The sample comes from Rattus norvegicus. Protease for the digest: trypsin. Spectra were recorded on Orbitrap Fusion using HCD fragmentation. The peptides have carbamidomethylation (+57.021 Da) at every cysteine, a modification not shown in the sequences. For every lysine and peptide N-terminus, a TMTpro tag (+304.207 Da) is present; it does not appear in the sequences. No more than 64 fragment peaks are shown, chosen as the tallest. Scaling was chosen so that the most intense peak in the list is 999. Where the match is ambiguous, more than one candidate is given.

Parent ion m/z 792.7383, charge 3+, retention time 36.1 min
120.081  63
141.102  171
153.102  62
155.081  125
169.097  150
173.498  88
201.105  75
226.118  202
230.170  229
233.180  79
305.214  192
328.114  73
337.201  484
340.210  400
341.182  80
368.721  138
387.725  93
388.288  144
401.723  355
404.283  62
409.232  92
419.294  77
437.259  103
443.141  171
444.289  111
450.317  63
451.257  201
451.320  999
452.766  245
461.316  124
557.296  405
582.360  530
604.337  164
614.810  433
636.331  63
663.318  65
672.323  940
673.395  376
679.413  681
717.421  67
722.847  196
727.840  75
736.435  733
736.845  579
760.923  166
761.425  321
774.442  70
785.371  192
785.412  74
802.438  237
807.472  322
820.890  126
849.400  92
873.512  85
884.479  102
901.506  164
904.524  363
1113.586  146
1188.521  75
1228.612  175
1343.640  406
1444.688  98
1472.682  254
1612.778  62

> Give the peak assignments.
141.102 int PA-CO; 155.081 int GP; 169.097 int PA; 226.118 int PAG; 305.214 intact tag; 328.114 int PDD; 337.201 b3++; 340.210 y3++; 368.721 y4++; 401.723 b4++; 443.141 int PDDD; 451.257 b5++; 451.320 y1; 452.766 y6++; 461.316 b1; 557.296 b7++; 582.360 y2; 614.810 b8++; 663.318 b9-H2O++; 672.323 b9++; 673.395 b3; 679.413 y3; 727.840 b10-H2O++; 736.435 y4; 736.845 b10++; 774.442 a4; 785.371 b11++; 785.412 b4-NH3; 802.438 b4; 807.472 y5; 820.890 b12++; 849.400 b13++; 873.512 a5; 884.479 b5-NH3; 901.506 b5; 904.524 y6; 1113.586 b7; 1228.612 b8; 1343.640 b9; 1444.688 a10; 1472.682 b10

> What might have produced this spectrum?
1. RPDEVPDDDEPAGPMK - 99%

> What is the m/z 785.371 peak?
Ion: b11++. m/z: 785.371. Corresponds to the first 11 residues (RPDEVPDDDEP), charge 2+.

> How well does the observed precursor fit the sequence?
The error is +0.3 ppm relative to the theoretical m/z of 792.7381.

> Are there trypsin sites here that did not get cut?
The peptide contains none.

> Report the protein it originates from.
Isoform 1 of Neuroplastin (Nptn, P97546-1), residues 248 to 263; the same sequence is also encoded elsewhere (other genes: 2).